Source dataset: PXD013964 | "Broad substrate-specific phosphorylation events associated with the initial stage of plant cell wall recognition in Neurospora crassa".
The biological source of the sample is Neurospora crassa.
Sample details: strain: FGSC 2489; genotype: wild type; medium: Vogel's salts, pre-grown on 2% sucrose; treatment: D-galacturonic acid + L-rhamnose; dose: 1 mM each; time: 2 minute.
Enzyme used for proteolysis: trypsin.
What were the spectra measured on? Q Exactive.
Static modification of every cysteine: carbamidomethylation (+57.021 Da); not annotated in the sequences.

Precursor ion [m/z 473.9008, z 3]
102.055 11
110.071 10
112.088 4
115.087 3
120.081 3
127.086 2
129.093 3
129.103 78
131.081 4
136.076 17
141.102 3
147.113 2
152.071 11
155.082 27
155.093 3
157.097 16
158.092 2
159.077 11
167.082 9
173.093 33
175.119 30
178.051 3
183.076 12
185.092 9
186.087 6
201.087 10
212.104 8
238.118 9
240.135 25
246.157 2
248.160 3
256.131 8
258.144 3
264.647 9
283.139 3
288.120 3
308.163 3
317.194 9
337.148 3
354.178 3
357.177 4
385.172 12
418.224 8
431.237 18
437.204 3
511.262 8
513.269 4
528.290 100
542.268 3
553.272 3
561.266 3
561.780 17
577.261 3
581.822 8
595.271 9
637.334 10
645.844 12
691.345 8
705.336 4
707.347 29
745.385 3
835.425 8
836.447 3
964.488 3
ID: no peptide assigned